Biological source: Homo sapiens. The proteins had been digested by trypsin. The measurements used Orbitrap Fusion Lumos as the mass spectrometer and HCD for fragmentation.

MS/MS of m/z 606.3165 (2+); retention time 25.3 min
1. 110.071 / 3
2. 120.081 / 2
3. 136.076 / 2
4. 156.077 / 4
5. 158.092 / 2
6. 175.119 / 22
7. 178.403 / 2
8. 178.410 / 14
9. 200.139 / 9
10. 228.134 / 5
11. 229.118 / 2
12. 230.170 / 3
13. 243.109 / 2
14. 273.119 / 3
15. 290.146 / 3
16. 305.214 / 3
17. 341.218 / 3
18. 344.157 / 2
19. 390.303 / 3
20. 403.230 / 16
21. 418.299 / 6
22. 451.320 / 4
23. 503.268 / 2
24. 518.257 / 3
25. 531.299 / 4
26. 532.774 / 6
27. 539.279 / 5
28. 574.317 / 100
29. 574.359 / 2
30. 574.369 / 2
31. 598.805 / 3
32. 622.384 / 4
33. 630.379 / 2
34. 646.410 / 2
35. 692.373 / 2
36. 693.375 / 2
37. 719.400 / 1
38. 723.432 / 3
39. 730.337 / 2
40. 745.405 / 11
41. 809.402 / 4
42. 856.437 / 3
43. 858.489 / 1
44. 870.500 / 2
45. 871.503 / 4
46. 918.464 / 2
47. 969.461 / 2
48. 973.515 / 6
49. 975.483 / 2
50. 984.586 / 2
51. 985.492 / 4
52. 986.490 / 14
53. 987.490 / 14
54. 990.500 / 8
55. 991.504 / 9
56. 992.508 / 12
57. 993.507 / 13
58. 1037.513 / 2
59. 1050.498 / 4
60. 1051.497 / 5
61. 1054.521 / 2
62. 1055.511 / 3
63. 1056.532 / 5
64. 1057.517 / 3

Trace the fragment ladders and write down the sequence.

For precursor m/z 606.3165 and charge 2+: neutral mass 1210.618 Da.

y ions: C-terminus first, starting mass water plus a proton (19.018):
y1 175.119: +156.101 = R
y2 290.146: +115.027 = D
y3 403.230: +113.084 = L/I
y4 518.257: +115.027 = D
The gap from the last y ion to the whole peptide (MH+) is 693.37, which corresponds to a gap of unknown composition

b series, N-terminal residue first, counted from a proton (1.007):
b1 418.299: +417.292 = L/I with the terminal +304.21
b 809.402: +391.103 = a gap of unknown composition
b 1037.513: +228.111 = a gap that may be D + L/I, or E + V, or M + P (this step gives no order)
Gap between the last b ion and the whole peptide (MH+, less water): 156.10 = R

Between the cleavages of b 418.299 and y 518.257, by the precursor mass: 276.08 = a gap that may be E + M(+15.99) (this step gives no order)

That gives (+304.21)-L{276.08}DLDR; these steps do not settle the rest. Read L as L or I.

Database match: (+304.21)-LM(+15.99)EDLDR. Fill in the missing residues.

Gap 276.08 -> M(+15.99)E (276.078)
Calculated mass 1210.619 Da; observed 1210.618 Da.

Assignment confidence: confident
Peak labels: 158.092 (y1-17) | 175.119 (y1) | 273.119 (y2-17) | 290.146 (y2) | 305.214 (whole tag) | 390.303 (a1) | 403.230 (y3) | 418.299 (b1) | 518.257 (y4) | 574.317 (precursor-64^2) | 630.379 (b3-64) | 730.337 (y6-64) | 745.405 (b4-64) | 809.402 (b4) | 858.489 (b5-64) | 973.515 (b6-64) | 1037.513 (b6)